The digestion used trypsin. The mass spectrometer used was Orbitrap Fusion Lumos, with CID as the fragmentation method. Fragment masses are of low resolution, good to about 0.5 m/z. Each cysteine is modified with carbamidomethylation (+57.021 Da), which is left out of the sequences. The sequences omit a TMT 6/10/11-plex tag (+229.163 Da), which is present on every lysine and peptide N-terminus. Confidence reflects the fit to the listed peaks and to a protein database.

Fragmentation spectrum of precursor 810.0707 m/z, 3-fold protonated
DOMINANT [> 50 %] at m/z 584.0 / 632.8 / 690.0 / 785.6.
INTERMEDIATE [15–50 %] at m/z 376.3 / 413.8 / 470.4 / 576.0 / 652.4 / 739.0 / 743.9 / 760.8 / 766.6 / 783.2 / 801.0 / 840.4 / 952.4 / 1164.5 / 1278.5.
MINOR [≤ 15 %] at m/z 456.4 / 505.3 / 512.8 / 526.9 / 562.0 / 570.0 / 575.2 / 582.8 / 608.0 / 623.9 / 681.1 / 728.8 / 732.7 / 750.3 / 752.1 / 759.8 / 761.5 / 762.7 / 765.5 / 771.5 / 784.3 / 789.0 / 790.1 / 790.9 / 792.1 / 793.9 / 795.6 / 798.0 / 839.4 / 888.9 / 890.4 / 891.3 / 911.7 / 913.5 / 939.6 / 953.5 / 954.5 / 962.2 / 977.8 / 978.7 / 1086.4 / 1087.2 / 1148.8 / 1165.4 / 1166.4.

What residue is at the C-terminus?
Residue: lysine (K).

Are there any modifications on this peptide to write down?
Yes, report phosphorylation on S5.

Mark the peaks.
{"b10-H3PO4²⁺": 690.0, "b8²⁺": 632.8, "b8-H3PO4²⁺": 584.0, "y5": 952.4, "b10²⁺": 739.0, "y7": 1164.5, "b6-H3PO4²⁺": 470.4, "y4": 766.6, "b11-H3PO4²⁺": 783.2, "b7²⁺": 576.0, "y3": 652.4, "y1": 376.3, "y8": 1278.5, "b5-H3PO4²⁺": 413.8, "y2": 505.3, "y5 13C": 953.5, "y7 13C": 1165.4, "b7-H3PO4²⁺": 526.9, "y7²⁺": 582.8, "b8-H2O²⁺": 623.9, "b12²⁺": 888.9, "b6-H3PO4": 939.6, "b14-H3PO4²⁺": 977.8, "b13-H3PO4²⁺": 913.5}

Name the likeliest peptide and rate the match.
ENRQS[+79.9663]IINPDWNFEK 99%

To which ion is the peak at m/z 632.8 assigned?
You are looking at b8²⁺ at m/z 632.8, which corresponds to the first 8 residues (ENRQSIIN), charge 2+.

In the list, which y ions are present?
y1, y2, y3, y4, y5, y7 and y8.

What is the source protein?
Vesicle-fusing ATPase (NSF, P46459), residues 203 to 217.

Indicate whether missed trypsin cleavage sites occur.
1, on the C-terminal side of R3.